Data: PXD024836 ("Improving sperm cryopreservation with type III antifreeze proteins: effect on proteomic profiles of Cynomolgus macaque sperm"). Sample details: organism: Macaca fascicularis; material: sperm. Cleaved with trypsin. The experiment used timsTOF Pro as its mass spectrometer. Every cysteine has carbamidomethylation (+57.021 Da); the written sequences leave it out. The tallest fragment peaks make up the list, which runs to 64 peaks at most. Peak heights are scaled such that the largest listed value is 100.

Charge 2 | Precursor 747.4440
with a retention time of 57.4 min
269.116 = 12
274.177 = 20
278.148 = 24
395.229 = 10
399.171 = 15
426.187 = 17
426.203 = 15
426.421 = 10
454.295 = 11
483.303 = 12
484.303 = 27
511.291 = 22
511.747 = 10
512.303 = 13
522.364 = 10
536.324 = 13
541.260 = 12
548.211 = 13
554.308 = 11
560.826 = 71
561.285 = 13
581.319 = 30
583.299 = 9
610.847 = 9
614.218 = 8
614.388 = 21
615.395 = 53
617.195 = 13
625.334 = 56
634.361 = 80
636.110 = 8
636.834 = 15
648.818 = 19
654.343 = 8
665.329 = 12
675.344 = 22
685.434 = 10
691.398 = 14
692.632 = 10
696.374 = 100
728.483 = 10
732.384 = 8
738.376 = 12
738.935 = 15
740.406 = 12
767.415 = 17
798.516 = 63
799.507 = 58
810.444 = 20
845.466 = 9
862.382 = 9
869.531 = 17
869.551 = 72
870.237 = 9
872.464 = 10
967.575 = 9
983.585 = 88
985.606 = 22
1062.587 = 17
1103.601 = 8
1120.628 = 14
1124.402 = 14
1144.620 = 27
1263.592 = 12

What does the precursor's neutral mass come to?
Taking the proton mass 1.00728 off the m/z and then multiplying by 2 gives 1492.873 Da.

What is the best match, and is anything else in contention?
LLFHNAALLNLVR
Certainty: 0.99

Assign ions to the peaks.
399.17 [internal-FHN] | 454.30 [internal-LLNL] | 483.30 [a4] | 511.29 [b4] | 554.31 [b10(2+)] | 560.83 [y10(2+)] | 610.85 [b11(2+)] | 614.39 [y5] | 625.33 [b5] | 634.36 [y11(2+)] | 696.37 [b6] | 738.94 [p-17(2+)] | 767.42 [b7] | 798.52 [y7] | 869.55 [y8] | 983.59 [y9] | 1103.60 [y10-17] | 1120.63 [y10]

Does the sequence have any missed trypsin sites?
No, none.

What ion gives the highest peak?
The ion observed at m/z 696.374 is b6. It represents the first 6 residues (LLFHNA), charge 1+.